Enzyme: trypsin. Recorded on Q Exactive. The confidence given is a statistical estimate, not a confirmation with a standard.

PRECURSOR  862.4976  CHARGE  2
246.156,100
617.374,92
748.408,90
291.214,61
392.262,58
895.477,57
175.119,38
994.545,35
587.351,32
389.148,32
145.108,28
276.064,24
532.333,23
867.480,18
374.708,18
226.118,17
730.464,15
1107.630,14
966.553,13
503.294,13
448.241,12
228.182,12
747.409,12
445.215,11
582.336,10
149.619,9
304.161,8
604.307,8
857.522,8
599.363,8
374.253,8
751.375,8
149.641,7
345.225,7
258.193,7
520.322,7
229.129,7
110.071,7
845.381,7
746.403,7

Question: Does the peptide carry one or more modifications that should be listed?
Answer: Yes, it has an iTRAQ 4-plex tag on the N-terminus, an iTRAQ 4-plex tag on K1 and an iTRAQ 4-plex tag on K11.

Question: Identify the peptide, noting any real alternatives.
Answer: [+144.1021]-K[+144.1021]DTDFVLPQTK[+144.1021]
Match probability: 99%
Other contenders: none close

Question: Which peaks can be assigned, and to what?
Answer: 145.108 tag ion, 226.118 int. PQ, 291.214 y1, 374.253 y2-H2O, 392.262 y2, 448.241 b5²⁺, 503.294 y3-NH3, 520.322 y3, 532.333 b2, 599.363 y4-H2O, 617.374 y4, 730.464 y5, 748.408 b4, 867.480 a5, 895.477 b5, 966.553 a6, 994.545 b6, 1107.630 b7